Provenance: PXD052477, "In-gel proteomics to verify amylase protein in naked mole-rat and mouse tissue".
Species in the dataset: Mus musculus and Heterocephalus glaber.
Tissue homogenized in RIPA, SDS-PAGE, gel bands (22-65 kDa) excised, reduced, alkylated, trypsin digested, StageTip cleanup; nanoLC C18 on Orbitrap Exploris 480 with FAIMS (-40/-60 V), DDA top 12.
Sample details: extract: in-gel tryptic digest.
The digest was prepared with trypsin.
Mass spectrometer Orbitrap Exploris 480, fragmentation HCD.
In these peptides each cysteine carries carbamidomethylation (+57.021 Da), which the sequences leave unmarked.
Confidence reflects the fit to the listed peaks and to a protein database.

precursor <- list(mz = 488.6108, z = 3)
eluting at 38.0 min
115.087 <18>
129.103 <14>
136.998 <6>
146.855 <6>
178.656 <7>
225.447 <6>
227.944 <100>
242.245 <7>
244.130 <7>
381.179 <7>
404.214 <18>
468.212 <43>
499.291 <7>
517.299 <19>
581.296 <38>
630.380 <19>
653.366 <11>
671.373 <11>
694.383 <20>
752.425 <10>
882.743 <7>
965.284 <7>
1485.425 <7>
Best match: AALDKATVLLSM(+15.99)SK
Posterior probability: 0.90
Also possible: nothing close
PTMs: oxidation on M12
Formula: C63H114N16O21S
Explained intensity: 61%
Cleavages seen: 6 of 13
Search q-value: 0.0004
Order not shown by the fragments: A1-K5, A6-T7, M12-K14
Peaks accounted for: 381.179 = y3 | 468.212 = y4 | 581.296 = y5 | 694.383 = y6 | 499.291 = b5 | 671.373 = b7 | 129.103 = y1-H2O | 404.214 = y4-CH4SO | 517.299 = y5-CH4SO | 630.380 = y6-CH4SO | 653.366 = b7-H2O | 752.425 = b8-H2O | 115.087 = a2 | 244.130 = int DK